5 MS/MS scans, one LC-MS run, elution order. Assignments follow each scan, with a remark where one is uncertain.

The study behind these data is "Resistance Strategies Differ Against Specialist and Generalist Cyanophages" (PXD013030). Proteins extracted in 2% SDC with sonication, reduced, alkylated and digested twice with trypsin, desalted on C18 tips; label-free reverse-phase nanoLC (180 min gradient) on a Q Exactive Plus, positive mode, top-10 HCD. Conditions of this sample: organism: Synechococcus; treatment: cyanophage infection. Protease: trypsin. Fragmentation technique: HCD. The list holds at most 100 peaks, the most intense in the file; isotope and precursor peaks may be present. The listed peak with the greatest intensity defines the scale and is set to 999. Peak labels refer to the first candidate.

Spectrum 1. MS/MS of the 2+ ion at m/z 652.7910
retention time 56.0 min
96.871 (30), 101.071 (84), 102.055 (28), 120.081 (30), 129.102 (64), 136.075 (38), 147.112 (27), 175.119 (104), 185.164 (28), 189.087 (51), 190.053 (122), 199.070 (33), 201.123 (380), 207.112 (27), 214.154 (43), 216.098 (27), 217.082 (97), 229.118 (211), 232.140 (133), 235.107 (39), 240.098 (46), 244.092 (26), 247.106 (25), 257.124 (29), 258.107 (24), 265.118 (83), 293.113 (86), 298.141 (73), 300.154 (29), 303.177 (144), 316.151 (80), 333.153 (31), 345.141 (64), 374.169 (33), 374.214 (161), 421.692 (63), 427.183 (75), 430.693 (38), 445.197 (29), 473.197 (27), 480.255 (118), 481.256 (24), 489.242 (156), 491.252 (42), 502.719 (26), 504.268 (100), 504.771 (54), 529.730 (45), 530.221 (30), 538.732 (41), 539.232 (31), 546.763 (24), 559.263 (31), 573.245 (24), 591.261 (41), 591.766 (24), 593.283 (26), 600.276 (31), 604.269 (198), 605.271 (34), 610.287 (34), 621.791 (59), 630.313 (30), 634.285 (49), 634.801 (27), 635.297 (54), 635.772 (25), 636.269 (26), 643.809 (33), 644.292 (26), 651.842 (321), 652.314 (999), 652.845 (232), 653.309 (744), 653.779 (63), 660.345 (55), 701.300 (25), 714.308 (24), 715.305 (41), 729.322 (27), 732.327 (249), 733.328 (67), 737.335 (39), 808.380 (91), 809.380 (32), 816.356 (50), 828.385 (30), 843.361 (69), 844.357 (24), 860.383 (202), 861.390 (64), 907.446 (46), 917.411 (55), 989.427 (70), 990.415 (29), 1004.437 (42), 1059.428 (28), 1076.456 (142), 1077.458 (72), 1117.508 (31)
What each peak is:
201.123,a2
732.327,y7
229.118,b2
860.383,y8
604.269,y6
374.214,y4
489.242,y5
303.177,y3
1076.456,y10
232.140,y2
175.119,y1
217.082,int. SE
101.071,immonium Q
316.151,b3
427.183,b4-H2O
298.141,b3-H2O
1077.458,y10+i
989.427,y9
843.361,y8-NH3
733.328,y7+i
345.141,int. SEQ
861.390,y8+i
421.692,y8-H2O²⁺
189.087,int. SE-CO
240.098,int. EQ-H2O
529.730,y10-H2O²⁺
538.732,y10²⁺
715.305,y7-NH3
430.693,y8²⁺
605.271,y6+i
199.070,int. SE-H2O
539.232,y10²⁺+i
530.221,y10-NH3²⁺
257.124,int. QQ
445.197,b4
102.055,immonium E
1059.428,y10-NH3
216.098,int. QD-CO
473.197,int. SEQQ
244.092,int. QD
258.107,int. EQ
573.245,b5
714.308,y7-H2O
844.357,y8-NH3+i
Ranking:
- DLSEQQDN(+0.98)AAGR (prob. 99%)
Precursor mass error: +2.6 ppm
Order not fixed by the main ion series: D1-L2

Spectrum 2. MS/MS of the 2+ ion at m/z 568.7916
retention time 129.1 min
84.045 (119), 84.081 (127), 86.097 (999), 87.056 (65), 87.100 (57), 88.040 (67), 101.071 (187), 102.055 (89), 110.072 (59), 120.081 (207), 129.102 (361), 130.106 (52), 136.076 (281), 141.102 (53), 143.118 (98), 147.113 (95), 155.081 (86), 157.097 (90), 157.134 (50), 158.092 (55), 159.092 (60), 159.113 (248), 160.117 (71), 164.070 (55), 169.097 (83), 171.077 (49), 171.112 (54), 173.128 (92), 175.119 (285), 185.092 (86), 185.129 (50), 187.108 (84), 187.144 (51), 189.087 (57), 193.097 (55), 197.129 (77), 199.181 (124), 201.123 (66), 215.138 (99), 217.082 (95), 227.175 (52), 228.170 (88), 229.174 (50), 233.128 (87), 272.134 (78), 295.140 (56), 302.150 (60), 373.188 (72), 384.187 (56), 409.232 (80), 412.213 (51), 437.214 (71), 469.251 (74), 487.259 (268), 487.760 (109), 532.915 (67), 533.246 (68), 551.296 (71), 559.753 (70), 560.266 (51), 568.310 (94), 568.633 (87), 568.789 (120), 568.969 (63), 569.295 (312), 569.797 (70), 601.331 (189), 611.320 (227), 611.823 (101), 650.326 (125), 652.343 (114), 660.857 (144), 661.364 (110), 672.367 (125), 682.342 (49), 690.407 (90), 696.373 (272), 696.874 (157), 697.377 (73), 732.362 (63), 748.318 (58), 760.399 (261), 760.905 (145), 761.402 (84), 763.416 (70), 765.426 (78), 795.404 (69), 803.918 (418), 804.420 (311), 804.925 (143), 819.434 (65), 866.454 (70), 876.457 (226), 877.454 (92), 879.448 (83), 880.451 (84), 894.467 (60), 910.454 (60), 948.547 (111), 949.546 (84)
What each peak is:
86.097,immonium L/I
175.119,y1
136.076,immonium Y
487.259,y9²⁺
876.457,y8
120.081,immonium F
601.331,y5
672.367,y6
568.789,precursor²⁺
84.045,immonium E-H2O
487.760,y9²⁺+i
877.454,y8+i
102.055,immonium E
233.128,a2
373.188,int. PGFA
819.434,y7
302.150,int. PGF
87.100,immonium L/I+i
158.092,y1-NH3
Ranking:
- YPGFAPESIR (prob. 99%)
Precursor mass error: +2.1 ppm
Order not fixed by the main ion series: P6-I9

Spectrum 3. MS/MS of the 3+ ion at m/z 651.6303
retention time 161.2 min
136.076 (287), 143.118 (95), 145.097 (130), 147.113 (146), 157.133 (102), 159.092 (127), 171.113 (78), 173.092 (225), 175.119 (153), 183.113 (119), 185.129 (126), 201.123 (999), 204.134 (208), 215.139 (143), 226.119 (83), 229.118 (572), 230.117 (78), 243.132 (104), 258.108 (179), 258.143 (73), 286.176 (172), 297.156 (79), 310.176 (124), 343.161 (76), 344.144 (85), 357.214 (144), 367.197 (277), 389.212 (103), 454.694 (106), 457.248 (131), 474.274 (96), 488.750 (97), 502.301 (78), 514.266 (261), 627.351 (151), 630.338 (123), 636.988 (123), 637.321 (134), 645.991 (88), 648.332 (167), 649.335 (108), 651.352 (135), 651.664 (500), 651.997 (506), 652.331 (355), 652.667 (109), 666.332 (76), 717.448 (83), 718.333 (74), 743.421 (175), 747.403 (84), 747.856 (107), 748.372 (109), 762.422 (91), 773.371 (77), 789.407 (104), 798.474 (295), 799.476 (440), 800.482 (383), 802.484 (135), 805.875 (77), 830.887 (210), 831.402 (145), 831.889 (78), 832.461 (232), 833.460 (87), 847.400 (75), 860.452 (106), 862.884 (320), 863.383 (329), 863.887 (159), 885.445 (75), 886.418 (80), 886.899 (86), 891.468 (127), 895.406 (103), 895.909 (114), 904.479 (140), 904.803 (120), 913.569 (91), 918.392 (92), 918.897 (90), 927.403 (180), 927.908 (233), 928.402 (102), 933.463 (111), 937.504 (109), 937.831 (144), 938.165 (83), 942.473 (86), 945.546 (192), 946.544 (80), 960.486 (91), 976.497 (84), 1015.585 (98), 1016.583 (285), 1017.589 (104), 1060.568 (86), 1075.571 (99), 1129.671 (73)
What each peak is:
201.123,a2
229.118,b2
863.383,y12²⁺+i
862.884,y12²⁺
136.076,immonium Y
367.197,y2
514.266,y3
927.908,y13²⁺+i
830.887,y12-CH4SO²⁺
204.134,y1
927.403,y13²⁺
863.887,y12²⁺+2i
627.351,y4
159.092,immonium W
895.909,y13-CH4SO²⁺+i
747.856,y10²⁺
895.406,y13-CH4SO²⁺
928.402,y13²⁺+2i
918.392,y13-H2O²⁺
918.897,y13-H2O²⁺+i
942.473,y6
344.144,b3
666.332,y9²⁺
Ranking:
- VEDDYNKM(+15.99)WEIFYK(+57.02) (prob. 70%)

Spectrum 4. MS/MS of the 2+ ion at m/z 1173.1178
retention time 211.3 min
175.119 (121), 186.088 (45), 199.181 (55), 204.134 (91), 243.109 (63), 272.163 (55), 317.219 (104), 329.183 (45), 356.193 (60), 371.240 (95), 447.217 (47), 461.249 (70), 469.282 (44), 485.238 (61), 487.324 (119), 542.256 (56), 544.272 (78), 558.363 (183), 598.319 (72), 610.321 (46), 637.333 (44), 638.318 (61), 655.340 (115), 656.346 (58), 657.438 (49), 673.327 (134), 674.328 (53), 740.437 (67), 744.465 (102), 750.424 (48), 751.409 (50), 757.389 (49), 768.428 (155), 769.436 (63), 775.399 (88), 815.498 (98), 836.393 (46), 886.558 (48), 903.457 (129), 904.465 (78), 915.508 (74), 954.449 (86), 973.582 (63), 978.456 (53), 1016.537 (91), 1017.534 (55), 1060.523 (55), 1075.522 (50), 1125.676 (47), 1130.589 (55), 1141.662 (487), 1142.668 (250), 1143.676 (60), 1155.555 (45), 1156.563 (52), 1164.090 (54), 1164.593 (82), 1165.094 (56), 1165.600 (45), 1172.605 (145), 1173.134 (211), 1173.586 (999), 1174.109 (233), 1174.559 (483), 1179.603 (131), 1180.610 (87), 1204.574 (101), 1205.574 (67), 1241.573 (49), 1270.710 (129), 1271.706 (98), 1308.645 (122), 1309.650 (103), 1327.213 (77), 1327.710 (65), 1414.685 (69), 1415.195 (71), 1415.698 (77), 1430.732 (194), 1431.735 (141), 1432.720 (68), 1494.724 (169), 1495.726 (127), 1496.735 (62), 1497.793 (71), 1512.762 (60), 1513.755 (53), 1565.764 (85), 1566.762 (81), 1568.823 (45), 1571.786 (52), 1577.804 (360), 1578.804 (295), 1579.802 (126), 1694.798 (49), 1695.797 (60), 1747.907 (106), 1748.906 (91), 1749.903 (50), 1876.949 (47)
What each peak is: no ion series assigned
Ranking: none found

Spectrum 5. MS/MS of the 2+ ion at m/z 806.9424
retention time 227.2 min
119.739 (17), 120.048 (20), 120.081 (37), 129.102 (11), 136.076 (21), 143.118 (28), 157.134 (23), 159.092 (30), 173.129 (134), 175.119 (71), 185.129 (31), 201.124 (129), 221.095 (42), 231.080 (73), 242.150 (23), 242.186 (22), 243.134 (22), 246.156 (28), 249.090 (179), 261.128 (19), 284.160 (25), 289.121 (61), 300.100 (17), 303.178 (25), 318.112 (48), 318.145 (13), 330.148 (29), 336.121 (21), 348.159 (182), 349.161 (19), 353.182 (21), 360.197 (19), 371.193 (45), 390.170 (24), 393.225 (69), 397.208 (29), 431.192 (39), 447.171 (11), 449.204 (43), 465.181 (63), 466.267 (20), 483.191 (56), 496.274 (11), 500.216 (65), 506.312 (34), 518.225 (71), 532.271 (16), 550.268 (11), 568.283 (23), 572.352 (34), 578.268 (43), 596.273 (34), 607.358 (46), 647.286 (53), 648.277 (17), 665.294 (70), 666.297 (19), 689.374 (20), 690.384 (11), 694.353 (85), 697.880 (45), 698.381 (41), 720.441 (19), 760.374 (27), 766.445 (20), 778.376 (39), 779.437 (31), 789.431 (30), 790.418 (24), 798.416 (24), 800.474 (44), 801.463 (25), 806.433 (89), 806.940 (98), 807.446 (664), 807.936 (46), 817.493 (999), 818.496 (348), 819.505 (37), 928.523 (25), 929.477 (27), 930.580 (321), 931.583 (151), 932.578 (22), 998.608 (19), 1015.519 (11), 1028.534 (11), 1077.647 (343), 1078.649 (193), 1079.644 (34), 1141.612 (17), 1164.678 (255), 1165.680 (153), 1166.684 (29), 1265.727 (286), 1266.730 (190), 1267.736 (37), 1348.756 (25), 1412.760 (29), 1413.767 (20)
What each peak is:
817.493,y7
818.496,y7+i
1077.647,y9
930.580,y8
1265.727,y11
1164.678,y10
1078.649,y9+i
1266.730,y11+i
348.159,b3
249.090,int. M(+15.99)T
1165.680,y10+i
931.583,y8+i
173.129,a2
201.124,b2
806.940,precursor²⁺
231.080,int. M(+15.99)T-H2O
175.119,y1
518.225,b5-H2O
665.294,b6-H2O
393.225,y3
483.191,int. M(+15.99)TSF
318.112,int. M(+15.99)TS-H2O
607.358,y5
697.880,y12-H2O²⁺
800.474,y7-NH3
449.204,b4
221.095,int. M(+15.99)T-CO
698.381,y12-H2O²⁺+i
778.376,b7-H2O
431.192,b4-H2O
120.081,immonium F
819.505,y7+2i
1267.736,y11+2i
506.312,y4
1079.644,y9+2i
330.148,b3-H2O
1166.684,y10+2i
1412.760,y12
246.156,y2
284.160,b3-CH4SO
1348.756,y12-CH4SO
336.121,int. M(+15.99)TS
1413.767,y12+i
666.297,b6-H2O+i
261.128,int. IM(+15.99)
349.161,b3+i
720.441,y6
Ranking:
- SIM(+15.99)TSFLPITLFAR (prob. 99%)
Precursor mass error: +0.5 ppm
Order not fixed by the main ion series: S1-I2